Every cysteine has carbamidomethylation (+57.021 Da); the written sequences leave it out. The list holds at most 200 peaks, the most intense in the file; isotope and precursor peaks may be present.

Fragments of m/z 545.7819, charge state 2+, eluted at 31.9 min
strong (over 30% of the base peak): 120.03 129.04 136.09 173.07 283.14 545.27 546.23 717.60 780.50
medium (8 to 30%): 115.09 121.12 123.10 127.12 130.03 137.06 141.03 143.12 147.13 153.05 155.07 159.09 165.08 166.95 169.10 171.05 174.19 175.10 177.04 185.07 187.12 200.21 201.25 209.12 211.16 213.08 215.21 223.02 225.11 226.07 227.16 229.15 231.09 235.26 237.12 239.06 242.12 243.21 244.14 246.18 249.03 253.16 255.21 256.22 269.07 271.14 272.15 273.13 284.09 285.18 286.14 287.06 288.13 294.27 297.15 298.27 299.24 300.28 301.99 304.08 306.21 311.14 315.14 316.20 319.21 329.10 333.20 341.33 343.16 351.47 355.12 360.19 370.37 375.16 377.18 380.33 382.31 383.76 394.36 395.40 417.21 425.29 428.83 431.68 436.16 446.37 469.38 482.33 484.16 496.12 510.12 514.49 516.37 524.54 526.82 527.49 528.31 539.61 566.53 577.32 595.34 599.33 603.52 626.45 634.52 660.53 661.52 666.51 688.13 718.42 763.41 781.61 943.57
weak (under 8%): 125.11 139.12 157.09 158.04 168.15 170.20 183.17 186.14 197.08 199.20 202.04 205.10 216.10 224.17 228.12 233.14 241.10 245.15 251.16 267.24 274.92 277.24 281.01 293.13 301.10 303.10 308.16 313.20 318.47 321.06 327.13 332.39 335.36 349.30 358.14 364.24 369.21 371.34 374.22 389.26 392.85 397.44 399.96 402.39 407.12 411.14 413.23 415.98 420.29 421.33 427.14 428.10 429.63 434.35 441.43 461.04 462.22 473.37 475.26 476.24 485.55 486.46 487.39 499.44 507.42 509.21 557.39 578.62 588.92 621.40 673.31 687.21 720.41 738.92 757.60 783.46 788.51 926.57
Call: FYNAISTFK
Confidence: confident
Theoretical neutral mass: 1089.5495 Da | Error: -0.2 ppm | Matched intensity: 16% | Bonds covered: 7 of 8 | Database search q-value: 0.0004 | Source protein: Ribonucleoside-diphosphate reductase subunit alpha (nrdA, P57276) | Position in protein: 196-204 | Measured neutral mass: 1089.549 Da | Residues the ladder does not order: S6-T7
Matched peaks: imm(Y) = 136.09, y1 = 147.13, y2-NH3 = 277.24, a2 = 283.14, b2-H2O = 293.13, y2 = 294.27, b2 = 311.14, b3 = 425.29, y4 = 482.33, y5 = 595.34, y6 = 666.51, y7 = 780.50, y7 isotope = 781.61, y8 = 943.57

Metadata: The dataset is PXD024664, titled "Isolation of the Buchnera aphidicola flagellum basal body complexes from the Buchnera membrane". Derived from Buchnera aphidicola str. APS (Acyrthosiphon pisum). Experimental condition: strain: APS (symbiont of Acyrthosiphon pisum); material: Buchnera cells isolated from pea aphids; host: Acyrthosiphon pisum line LSR1, 4th instar. Digestion of the proteins employed trypsin. The instrument in this experiment was Orbitrap Fusion. Fragments were measured at unit resolution, so match them within 0.5 m/z.